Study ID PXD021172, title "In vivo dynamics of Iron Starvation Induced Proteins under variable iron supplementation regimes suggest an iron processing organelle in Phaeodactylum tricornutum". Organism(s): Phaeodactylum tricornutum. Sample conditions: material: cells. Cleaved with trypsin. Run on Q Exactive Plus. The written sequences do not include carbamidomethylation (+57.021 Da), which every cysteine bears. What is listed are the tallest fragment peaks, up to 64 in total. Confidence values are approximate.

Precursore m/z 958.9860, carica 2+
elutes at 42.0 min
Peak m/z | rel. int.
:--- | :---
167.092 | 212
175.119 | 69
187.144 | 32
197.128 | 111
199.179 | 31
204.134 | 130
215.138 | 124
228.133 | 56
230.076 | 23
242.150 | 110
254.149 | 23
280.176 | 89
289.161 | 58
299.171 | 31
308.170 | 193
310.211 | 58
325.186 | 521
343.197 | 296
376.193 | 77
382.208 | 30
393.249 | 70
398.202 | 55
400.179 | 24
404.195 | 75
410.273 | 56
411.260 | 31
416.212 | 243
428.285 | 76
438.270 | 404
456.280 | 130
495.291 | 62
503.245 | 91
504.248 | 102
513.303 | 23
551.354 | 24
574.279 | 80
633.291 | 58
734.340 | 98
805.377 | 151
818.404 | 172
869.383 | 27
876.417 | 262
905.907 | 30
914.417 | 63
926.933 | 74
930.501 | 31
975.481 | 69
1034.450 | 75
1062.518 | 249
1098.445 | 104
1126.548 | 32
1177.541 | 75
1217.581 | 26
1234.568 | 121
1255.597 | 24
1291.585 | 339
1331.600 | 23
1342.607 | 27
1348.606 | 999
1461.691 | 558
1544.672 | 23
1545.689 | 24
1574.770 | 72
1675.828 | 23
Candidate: unknown